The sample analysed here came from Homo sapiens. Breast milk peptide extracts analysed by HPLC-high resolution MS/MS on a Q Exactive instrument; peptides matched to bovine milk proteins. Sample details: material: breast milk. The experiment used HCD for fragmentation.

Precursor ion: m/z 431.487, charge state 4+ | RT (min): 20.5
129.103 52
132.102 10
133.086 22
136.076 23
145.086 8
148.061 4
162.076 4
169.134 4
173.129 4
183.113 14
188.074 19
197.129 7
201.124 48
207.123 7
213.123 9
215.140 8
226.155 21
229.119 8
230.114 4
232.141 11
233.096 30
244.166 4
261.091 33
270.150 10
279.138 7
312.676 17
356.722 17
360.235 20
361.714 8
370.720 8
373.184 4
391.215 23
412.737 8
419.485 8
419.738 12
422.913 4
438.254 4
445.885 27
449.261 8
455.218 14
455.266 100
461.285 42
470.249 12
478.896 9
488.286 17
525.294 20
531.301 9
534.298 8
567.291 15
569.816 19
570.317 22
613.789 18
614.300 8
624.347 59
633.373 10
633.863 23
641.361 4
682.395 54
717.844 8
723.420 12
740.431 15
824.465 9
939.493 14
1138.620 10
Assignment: MEVPKAKDTVYTKGR
Probability: 99%
Molecular formula: C75H127N21O23S | Share of listed intensity explained: 66% | Backbone bonds with an ion: 13 of 14 | From protein: Beta-casein (CSN2, P05814) | Position in protein: 99-113 | Species: Homo sapiens | Observed mass: 1721.919 Da
Fragment ions: 232.141 -> y(2) | 360.235 -> y(3) | 461.285 -> y(4) | 624.347 -> y(5) | 312.676 -> y(5)²⁺ | 723.420 -> y(6) | 824.465 -> y(7) | 412.737 -> y(7)²⁺ | 939.493 -> y(8) | 470.249 -> y(8)²⁺ | 534.298 -> y(9)²⁺ | 1138.620 -> y(10) | 569.816 -> y(10)²⁺ | 633.863 -> y(11)²⁺ | 422.913 -> y(11)³⁺ | 682.395 -> y(12)²⁺ | 455.266 -> y(12)³⁺ | 488.286 -> y(13)³⁺ | 531.301 -> y(14)³⁺ | 261.091 -> b(2) | 525.294 -> y(9)-H2O²⁺ | 567.291 -> b(5)-H2O | 233.096 -> a(2) | 169.134 -> int VP-CO | 173.129 -> int TV-CO | 183.113 -> int TV-H2O | 197.129 -> int VP | 201.124 -> int TV | 226.155 -> int PK | 229.119 -> int EV | 641.361 -> int PKAKDT | 136.076 -> immonium Y | 570.317 -> y(10)²⁺ 13C